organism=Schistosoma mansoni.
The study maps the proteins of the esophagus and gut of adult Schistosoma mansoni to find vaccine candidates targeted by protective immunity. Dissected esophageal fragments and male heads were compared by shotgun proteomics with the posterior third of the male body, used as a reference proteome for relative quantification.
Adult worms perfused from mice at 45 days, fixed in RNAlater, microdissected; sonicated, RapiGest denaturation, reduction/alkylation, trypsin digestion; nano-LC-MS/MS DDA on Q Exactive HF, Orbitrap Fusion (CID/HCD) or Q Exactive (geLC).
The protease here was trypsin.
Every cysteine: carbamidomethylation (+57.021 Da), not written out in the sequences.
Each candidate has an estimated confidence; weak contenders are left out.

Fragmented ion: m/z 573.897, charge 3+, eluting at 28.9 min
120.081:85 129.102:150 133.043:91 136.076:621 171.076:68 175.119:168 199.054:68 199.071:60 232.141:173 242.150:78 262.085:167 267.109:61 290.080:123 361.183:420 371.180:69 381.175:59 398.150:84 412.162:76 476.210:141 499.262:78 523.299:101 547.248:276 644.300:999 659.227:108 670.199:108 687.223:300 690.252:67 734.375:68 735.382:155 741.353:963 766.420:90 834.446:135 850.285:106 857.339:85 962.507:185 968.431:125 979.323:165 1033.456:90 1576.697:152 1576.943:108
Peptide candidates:
1) CEMEHYEPPADEGR 99%
Modifications: only the fixed ones | Explained intensity: 72% | Cleavages seen: 10 of 13 | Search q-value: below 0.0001 | Observed mass: 1718.669 Da | Stretches of unproven order: C1-E2, M3-H5
Fragment matches: 175.12 [y(1)+], 232.14 [y(2)+], 361.18 [y(3)+], 476.21 [y(4)+], 547.25 [y(5)+], 644.30 [y(6)+], 741.35 [y(7)+], 371.18 [y(7)++], 1033.46 [y(9)+], 290.08 [b(2)+], 687.22 [b(5)+], 850.29 [b(6)+], 979.32 [b(7)+], 133.04 [a(1)+], 262.09 [a(2)+], 659.23 [a(5)+], 267.11 [int(EH)], 381.18 [int(PPAD)], 398.15 [int(MEH)], 136.08 [imm(Y)]